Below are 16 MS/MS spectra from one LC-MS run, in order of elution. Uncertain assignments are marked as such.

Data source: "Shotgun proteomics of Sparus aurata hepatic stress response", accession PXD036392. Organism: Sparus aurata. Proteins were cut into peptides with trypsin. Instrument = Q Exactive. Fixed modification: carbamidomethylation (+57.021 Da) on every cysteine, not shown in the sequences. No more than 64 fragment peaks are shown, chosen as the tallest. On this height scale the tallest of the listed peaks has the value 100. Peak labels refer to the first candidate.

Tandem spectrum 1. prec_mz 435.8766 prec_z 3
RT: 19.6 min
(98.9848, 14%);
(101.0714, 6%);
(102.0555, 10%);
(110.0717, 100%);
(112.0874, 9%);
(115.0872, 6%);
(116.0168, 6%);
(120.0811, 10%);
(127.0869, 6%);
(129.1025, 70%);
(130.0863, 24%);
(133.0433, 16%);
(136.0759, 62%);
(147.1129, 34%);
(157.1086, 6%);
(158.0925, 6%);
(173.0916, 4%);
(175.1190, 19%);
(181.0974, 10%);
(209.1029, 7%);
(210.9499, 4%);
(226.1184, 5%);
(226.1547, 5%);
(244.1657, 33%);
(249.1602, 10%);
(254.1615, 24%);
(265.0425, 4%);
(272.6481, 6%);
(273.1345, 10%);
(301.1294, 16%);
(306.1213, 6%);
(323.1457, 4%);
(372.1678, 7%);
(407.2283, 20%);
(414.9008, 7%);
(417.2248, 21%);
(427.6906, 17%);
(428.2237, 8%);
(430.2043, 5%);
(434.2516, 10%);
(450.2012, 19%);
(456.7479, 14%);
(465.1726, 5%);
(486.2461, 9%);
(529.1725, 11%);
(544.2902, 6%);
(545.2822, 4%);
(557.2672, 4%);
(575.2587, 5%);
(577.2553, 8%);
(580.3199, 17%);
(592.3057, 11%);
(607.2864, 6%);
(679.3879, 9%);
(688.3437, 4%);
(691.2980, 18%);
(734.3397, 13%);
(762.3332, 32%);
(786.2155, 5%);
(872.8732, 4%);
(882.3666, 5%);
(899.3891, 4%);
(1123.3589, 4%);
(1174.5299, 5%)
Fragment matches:
H immonium: 110.0717
R-NH3 immonium: 112.0874
y1-H2O: 129.1025
y1-NH3: 130.0863
C(cam) immonium: 133.0433
Y immonium: 136.0759
y1: 147.1129
internal AH: 209.1029
y2-H2O: 226.1547
y2: 244.1657
b2: 254.1615
y4 2+: 272.6481
internal HY-CO: 273.1345
internal HY: 301.1294
internal NAH: 323.1457
internal AHY: 372.1678
y3: 407.2283
b3: 417.2248
parent-NH3 3+: 430.2043
b7 2+: 450.2012
y4: 544.2902
y9 2+: 575.2587
b4: 577.2553
b5: 691.2980
a6: 734.3397
b6: 762.3332
b7-NH3: 882.3666
b7: 899.3891
Proposed sequence: RPYCNAHYPK
Confidence: 0.99
Modifications: only the fixed ones | Monoisotopic mass: 1304.6084 Da | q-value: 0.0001 | Residues the ladder does not order: none

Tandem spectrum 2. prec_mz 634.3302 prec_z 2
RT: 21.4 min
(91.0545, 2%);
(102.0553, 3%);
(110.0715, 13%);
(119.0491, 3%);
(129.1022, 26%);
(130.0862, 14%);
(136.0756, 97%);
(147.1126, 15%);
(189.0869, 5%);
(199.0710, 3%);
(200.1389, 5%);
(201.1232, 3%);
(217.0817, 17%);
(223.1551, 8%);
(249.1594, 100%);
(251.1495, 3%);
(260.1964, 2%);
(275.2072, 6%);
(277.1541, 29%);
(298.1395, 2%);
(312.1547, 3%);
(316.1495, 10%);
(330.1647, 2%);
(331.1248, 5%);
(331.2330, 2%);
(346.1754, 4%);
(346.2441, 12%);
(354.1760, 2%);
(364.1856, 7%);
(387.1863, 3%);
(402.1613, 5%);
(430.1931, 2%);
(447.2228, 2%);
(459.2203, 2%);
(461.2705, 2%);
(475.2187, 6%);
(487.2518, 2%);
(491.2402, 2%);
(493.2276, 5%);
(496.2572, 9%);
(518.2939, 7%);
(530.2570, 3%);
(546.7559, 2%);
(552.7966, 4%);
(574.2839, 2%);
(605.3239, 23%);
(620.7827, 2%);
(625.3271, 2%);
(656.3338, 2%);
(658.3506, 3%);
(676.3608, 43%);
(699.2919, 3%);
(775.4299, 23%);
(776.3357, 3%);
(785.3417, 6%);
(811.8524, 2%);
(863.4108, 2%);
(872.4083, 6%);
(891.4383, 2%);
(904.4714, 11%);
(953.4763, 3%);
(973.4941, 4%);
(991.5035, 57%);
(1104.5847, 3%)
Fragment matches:
E immonium: 102.0553
y1-H2O: 129.1022
y1-NH3: 130.0862
Y immonium: 136.0756
y1: 147.1126
internal SE-CO: 189.0869
internal SE-H2O: 199.0710
internal AK: 200.1389
internal LS: 201.1232
internal SE: 217.0817
a2: 249.1594
y2: 275.2072
b2: 277.1541
internal SEV-H2O: 298.1395
internal LSE-H2O: 312.1547
internal SEV: 316.1495
internal LSE: 330.1647
internal ASGD: 331.1248
b3-H2O: 346.1754
y3: 346.2441
b3: 364.1856
internal SEVA: 387.1863
y4: 461.2705
b4-H2O: 475.2187
y10-H2O 2+: 487.2518
b4: 493.2276
y10 2+: 496.2572
y5: 518.2939
y11 2+: 552.7966
b5-H2O: 574.2839
y6: 605.3239
parent-H2O 2+: 625.3271
y7-H2O: 658.3506
y7: 676.3608
y8: 775.4299
y9: 904.4714
y10-H2O: 973.4941
y10: 991.5035
y11: 1104.5847
Proposed sequence: YLSEVASGDAKK
Confidence: 0.99
Modifications: none | Monoisotopic mass: 1266.6456 Da | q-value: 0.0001 | Residues the ladder does not order: none

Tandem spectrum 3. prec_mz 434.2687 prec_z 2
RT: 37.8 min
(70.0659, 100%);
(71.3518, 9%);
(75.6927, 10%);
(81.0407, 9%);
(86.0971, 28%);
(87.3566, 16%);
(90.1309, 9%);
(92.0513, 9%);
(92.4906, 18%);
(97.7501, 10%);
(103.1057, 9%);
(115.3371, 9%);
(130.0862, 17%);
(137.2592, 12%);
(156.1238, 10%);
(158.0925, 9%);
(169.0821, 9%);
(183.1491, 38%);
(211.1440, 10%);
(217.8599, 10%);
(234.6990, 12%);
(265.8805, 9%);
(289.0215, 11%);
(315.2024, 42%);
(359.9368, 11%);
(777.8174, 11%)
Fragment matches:
P immonium: 70.0659
L/I immonium: 86.0971
y1-NH3: 130.0862
a2: 183.1491
b2: 211.1440
Proposed sequence: IPLKPDGK
Confidence: 0.60

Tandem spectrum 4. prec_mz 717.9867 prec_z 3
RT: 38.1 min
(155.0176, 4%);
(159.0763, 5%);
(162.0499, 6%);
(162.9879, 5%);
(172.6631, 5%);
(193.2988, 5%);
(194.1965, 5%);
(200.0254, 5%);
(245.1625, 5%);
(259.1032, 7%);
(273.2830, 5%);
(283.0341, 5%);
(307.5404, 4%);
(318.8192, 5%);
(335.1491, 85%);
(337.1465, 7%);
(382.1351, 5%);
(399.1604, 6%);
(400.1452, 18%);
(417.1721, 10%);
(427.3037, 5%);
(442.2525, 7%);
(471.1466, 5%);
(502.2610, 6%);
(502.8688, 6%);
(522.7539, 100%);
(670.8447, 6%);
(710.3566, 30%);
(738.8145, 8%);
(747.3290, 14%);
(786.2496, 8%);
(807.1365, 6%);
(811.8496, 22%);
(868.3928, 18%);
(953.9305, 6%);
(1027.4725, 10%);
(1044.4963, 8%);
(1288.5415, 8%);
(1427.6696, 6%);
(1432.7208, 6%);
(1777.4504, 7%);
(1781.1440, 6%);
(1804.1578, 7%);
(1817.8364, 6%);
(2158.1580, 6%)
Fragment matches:
b2: 159.0763
internal SGN: 259.1032
y2: 335.1491
b5-H2O: 399.1604
b5-NH3: 400.1452
b5: 417.1721
y8 2+: 522.7539
internal PNQVRD: 710.3566
y12-NH3 2+: 738.8145
y12 2+: 747.3290
y13 2+: 811.8496
y14 2+: 868.3928
y16 2+: 953.9305
y8-NH3: 1027.4725
y8: 1044.4963
Proposed sequence: TGSGNIENYGDPNQVRDCR
Confidence: 0.90
Modifications: only the fixed ones | Monoisotopic mass: 2150.9399 Da | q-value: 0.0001 | Residues the ladder does not order: T1-G2, G4-N5, N8-D11, P12-D17, C18-R19

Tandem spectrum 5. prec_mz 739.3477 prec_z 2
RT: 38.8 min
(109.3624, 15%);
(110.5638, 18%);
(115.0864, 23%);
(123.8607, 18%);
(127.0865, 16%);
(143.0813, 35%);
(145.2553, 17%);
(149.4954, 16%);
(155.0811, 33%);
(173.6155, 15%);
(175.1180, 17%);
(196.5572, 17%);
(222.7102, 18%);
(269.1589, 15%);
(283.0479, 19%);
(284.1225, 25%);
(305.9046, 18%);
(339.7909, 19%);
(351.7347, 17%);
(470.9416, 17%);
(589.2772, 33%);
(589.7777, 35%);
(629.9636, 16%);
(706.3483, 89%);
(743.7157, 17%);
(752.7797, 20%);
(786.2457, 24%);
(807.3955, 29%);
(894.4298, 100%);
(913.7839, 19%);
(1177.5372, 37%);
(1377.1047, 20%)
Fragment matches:
a2: 115.0864
internal GP-CO: 127.0865
b2: 143.0813
internal GP: 155.0811
y1: 175.1180
internal PGE: 284.1225
y11 2+: 589.2772
y11 2+ isotope: 589.7777
y6: 706.3483
y7: 807.3955
y8: 894.4298
y11: 1177.5372
Proposed sequence: AATGPGESTPAFSER
Confidence: 0.90
Modifications: none | Monoisotopic mass: 1476.6845 Da | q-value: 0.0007 | Residues the ladder does not order: T3-G4, P5-E7, P10-E14

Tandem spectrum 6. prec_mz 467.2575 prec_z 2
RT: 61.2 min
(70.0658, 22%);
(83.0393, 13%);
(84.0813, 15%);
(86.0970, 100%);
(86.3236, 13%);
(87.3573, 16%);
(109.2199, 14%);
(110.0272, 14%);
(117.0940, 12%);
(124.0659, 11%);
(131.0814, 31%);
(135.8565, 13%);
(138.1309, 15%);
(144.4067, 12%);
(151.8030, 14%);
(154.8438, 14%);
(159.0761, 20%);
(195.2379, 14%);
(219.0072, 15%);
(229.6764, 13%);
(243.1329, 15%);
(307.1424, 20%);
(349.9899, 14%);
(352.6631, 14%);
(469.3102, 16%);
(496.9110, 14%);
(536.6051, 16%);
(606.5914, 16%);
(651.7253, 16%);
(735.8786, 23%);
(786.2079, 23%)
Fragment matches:
K-NH3 immonium: 84.0813
L/I immonium: 86.0970
a2: 131.0814
b2: 159.0761
y2: 307.1424
Proposed sequence: SALLELCK
Confidence: 0.90
Modifications: only the fixed ones | Monoisotopic mass: 932.5001 Da | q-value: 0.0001 | Residues the ladder does not order: S1-A2, L3-L6, C7-K8

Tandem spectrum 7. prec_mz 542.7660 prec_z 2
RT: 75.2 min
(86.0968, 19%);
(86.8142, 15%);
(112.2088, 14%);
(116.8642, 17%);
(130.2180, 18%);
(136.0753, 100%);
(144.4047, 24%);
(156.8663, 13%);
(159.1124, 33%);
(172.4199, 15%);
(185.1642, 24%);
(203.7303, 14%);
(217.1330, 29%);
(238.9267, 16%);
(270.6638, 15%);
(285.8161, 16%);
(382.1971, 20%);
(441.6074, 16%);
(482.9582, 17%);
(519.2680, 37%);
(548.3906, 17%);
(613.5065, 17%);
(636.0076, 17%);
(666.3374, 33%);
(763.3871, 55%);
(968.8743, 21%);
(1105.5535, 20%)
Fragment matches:
Y immonium: 136.0753
y7 2+: 382.1971
y5: 519.2680
y6: 666.3374
y7: 763.3871
Proposed sequence: TGYPFGGMVR
Confidence: 0.90
Modifications: none | Monoisotopic mass: 1083.5172 Da | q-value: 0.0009 | Residues the ladder does not order: T1-Y3, G6-R10

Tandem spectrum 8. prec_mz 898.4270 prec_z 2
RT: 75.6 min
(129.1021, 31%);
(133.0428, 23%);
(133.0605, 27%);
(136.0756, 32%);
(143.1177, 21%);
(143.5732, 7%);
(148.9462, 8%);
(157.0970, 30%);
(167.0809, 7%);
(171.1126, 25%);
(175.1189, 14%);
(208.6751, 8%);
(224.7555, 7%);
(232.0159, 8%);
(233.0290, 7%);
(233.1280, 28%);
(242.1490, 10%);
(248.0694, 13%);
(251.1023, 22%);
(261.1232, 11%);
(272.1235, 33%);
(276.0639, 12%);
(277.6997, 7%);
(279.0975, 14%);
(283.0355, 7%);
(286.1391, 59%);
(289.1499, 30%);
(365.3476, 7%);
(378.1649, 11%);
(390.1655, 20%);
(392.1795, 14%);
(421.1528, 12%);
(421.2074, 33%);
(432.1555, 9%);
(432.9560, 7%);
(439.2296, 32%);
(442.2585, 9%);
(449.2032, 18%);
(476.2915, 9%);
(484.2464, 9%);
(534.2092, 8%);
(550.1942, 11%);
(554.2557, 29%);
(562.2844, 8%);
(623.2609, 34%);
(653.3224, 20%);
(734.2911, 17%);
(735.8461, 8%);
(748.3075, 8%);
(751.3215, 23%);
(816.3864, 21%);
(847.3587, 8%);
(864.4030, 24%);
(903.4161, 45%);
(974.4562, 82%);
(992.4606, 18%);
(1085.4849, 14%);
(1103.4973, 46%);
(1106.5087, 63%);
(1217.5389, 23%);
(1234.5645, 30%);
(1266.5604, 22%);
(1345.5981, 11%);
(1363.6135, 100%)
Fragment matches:
y1-H2O: 129.1021
C(cam) immonium: 133.0428
Y immonium: 136.0756
a2: 143.1177
b2: 171.1126
b3: 286.1391
internal VDY: 378.1649
internal DYL: 392.1795
a4: 421.2074
b4: 449.2032
b5: 562.2844
y5: 623.2609
y6-NH3: 734.2911
y6: 751.3215
y7: 864.4030
y8: 992.4606
y9: 1106.5087
y10-NH3: 1217.5389
y10: 1234.5645
Proposed sequence: AVDYLQNQLQCCGVK
Confidence: 0.99
Modifications: only the fixed ones | Monoisotopic mass: 1794.8393 Da | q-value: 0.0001 | Residues the ladder does not order: A1-V2, C11-K15
Probable co-eluting peptide: GVDCPYEASYVDTYR, 2+, precursor 897.89. Ions: b2 157.0970, y1 175.1189, b3 272.1235, b4 432.1555, y3 439.2296, y4 554.2557, y5 653.3224, y6 816.3864, y7 903.4161, y8 974.4562, y9 1103.4973, y10 1266.5604, y11 1363.6135

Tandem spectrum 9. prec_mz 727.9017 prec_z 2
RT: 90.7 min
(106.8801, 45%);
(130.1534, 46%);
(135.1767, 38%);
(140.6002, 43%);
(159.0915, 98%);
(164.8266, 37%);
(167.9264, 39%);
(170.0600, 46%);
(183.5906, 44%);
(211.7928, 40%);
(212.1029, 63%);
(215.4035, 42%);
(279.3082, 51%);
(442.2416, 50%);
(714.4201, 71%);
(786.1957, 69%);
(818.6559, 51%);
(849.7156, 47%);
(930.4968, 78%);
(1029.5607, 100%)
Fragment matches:
b3: 212.1029
y7: 714.4201
y9: 930.4968
y10: 1029.5607
Proposed sequence: GGPLTVTDANLALGR
Confidence: 0.90
Modifications: none | Monoisotopic mass: 1453.7889 Da | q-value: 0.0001 | Residues the ladder does not order: G1-P3, L4-T5, T7-D8, A9-R15

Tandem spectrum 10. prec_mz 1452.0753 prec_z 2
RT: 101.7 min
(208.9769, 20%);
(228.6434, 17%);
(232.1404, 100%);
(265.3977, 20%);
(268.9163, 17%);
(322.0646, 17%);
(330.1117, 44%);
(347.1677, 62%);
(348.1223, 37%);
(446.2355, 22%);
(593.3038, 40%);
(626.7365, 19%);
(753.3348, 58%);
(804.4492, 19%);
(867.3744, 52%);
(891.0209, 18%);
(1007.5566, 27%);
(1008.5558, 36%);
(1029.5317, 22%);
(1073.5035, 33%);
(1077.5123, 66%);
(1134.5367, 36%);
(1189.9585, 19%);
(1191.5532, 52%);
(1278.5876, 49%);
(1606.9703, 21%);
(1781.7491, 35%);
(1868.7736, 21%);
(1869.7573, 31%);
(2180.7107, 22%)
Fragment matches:
y2: 232.1404
b3-H2O: 330.1117
y3: 347.1677
b3: 348.1223
y4: 446.2355
y5: 593.3038
y6: 753.3348
y7: 867.3744
y9: 1077.5123
y10: 1134.5367
y11: 1191.5532
y12: 1278.5876
y18: 1868.7736
Proposed sequence: DTMVCGGGGAESGCNGDSGGPLNCFVDGR
Confidence: 0.90
Modifications: only the fixed ones | Monoisotopic mass: 2902.1375 Da | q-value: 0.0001 | Residues the ladder does not order: D1-M3, V4-E11, S12-D17, P21-L22, G28-R29

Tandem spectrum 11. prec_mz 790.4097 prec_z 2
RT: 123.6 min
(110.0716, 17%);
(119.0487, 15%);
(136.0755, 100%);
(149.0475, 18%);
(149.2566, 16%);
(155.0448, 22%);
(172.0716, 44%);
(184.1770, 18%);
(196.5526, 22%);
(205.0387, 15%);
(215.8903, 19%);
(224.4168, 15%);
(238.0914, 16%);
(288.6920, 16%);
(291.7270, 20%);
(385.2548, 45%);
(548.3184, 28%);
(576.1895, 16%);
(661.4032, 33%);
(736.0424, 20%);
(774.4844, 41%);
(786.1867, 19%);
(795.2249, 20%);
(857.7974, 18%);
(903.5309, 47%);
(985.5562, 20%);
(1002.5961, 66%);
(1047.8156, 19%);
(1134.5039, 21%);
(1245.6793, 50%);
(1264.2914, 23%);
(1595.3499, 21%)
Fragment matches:
Y immonium: 136.0755
b2-NH3: 155.0448
b2: 172.0716
b11: 1245.6793
Proposed sequence: NGYVKTCVIPLCR
Confidence: 0.60

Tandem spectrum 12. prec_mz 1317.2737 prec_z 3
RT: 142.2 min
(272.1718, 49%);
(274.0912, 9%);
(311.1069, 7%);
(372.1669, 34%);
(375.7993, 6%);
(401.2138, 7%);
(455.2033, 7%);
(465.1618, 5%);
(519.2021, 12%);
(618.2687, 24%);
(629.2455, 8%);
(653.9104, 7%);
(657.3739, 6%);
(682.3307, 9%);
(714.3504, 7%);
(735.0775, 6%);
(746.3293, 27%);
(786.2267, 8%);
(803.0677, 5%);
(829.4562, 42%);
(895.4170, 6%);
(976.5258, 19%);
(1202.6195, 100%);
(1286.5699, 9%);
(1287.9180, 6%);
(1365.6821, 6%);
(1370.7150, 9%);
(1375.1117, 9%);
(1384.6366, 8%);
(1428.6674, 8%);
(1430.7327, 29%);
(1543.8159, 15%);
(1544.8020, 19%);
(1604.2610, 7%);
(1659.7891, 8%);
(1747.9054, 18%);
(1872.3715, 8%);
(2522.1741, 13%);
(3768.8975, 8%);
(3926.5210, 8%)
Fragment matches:
y2: 272.1718
internal YM(ox): 311.1069
b3: 372.1669
y3: 401.2138
b4-CH4SO: 455.2033
b4: 519.2021
b5: 618.2687
b6-CH4SO: 682.3307
b6: 746.3293
y7: 829.4562
y8: 976.5258
y10: 1202.6195
b12: 1428.6674
y12: 1430.7327
y13: 1543.8159
y15: 1747.9054
Proposed sequence: AHYM(ox)VQPLAYHTPDCNCQGFIDLPEFPFALEPR
Confidence: 0.90
Modifications: oxidation on M4 | Monoisotopic mass: 3948.8062 Da | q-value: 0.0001 | Residues the ladder does not order: A1-Y3, P7-T12, P13-Q18, G19-F20, D22-L23, P24-E25, P27-L30, P32-R33

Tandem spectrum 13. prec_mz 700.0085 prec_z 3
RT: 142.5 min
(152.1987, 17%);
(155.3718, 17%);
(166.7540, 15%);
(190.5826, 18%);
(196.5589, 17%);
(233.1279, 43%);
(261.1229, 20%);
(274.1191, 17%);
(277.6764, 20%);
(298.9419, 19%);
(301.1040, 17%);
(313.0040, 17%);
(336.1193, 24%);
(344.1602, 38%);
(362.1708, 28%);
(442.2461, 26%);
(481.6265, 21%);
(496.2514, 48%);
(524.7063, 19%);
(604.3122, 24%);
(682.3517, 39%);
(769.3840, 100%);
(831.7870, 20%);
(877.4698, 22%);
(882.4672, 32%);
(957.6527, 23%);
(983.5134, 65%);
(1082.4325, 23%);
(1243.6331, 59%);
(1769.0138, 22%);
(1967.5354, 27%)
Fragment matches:
internal DGY: 336.1193
internal PYT-H2O: 344.1602
internal PYT: 362.1708
y4: 496.2514
y6: 682.3517
y7: 769.3840
y8: 882.4672
y9: 983.5134
y11: 1243.6331
Proposed sequence: SADGYVYVPYTLSSVFSSR
Confidence: 0.90
Modifications: none | Monoisotopic mass: 2097.0055 Da | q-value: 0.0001 | Residues the ladder does not order: S1-V8, P9-Y10, S14-V15, F16-R19

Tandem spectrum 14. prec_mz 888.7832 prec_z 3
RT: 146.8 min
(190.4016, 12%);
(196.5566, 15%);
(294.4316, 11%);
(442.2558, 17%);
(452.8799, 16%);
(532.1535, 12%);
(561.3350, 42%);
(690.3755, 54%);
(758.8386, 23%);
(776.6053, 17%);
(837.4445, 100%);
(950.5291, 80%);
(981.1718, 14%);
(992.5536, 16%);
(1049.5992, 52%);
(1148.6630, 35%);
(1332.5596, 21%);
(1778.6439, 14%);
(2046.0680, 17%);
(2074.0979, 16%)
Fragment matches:
y5: 561.3350
y6: 690.3755
b15 2+: 758.8386
y7: 837.4445
y8: 950.5291
y9: 1049.5992
y10: 1148.6630
b13: 1332.5596
Proposed sequence: KVGDDAEDQTASDLAVVLFETATLR
Confidence: 0.90
Modifications: none | Monoisotopic mass: 2663.3290 Da | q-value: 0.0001 | Residues the ladder does not order: K1-D13, L14-A15, T21-R25

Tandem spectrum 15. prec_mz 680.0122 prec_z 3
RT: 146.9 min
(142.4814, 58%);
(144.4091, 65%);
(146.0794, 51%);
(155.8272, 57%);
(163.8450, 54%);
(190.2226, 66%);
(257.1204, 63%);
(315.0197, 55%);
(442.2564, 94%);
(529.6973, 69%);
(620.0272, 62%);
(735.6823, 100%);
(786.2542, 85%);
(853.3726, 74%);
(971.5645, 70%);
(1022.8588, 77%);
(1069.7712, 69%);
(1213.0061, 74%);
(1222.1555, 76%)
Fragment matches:
b7: 853.3726
y8: 971.5645
Proposed sequence: NLDFDTFVDLTNNLQLR
Confidence: 0.60

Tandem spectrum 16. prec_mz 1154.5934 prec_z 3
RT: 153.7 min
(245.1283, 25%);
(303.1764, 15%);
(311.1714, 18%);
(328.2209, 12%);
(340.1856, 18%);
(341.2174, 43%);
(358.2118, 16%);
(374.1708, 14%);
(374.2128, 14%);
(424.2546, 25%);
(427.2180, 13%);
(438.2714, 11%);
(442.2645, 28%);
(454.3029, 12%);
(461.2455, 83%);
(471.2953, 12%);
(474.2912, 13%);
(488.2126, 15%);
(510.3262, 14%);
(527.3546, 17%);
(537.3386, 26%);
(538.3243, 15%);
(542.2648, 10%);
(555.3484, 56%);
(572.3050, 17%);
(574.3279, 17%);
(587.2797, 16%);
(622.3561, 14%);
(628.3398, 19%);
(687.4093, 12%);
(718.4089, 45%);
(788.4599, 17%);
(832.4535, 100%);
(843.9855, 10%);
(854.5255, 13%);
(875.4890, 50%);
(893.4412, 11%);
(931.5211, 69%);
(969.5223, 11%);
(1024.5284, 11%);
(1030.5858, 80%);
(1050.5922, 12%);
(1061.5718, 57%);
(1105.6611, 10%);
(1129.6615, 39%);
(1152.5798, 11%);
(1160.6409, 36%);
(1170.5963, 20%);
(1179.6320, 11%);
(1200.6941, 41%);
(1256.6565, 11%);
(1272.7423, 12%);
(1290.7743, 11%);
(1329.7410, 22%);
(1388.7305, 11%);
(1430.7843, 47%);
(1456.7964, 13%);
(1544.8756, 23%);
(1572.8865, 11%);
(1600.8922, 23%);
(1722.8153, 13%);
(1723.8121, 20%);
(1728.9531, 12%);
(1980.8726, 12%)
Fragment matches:
y2: 303.1764
internal TLI: 328.2209
internal PIE: 340.1856
internal PFI: 358.2118
y3: 374.2128
internal SPIE: 427.2180
y4: 461.2455
internal PFIL: 471.2953
y10-NH3 2+: 572.3050
y5: 574.3279
y6: 687.4093
y7: 788.4599
y8: 875.4890
y18 2+: 1024.5284
y9: 1061.5718
b11-H2O: 1152.5798
y10: 1160.6409
b11: 1170.5963
y15: 1722.8153
y15 isotope: 1723.8121
Proposed sequence: NSPIESLTSLQPFILVDDSNMVWSTLISAQR
Confidence: 0.90
Modifications: none | Monoisotopic mass: 3460.7548 Da | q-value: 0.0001 | Residues the ladder does not order: N1-Q11, P12-F13, I14-V16, D17-M21, Q30-R31